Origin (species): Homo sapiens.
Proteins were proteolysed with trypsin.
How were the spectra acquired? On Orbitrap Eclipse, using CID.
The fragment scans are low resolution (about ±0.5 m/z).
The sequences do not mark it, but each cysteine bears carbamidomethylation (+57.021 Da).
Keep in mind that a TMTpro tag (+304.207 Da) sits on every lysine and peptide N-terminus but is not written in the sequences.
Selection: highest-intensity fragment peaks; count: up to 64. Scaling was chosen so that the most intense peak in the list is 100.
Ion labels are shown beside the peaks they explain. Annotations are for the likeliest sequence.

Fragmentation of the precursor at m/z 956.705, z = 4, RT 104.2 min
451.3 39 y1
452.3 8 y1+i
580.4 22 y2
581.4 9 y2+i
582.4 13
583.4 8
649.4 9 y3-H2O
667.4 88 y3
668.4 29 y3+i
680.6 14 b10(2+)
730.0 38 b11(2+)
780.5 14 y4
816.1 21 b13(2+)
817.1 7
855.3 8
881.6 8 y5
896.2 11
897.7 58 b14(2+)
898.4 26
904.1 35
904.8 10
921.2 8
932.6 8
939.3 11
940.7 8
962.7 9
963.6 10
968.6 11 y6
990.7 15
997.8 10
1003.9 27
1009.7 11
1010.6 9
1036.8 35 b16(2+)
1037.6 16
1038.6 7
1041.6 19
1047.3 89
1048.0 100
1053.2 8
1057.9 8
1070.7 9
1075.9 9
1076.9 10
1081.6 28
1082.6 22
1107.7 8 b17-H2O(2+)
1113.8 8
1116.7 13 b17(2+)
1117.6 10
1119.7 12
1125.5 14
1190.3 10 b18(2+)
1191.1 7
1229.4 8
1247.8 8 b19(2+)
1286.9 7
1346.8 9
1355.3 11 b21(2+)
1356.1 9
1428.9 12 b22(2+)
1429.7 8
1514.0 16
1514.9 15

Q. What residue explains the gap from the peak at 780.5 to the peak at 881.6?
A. That is a gap of 101.1, so it matches threonine (T) (residue mass 101.0).

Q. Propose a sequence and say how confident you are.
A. SDGVHTVETEVGDYMFCFDNTFSTISEK (confident, 99%)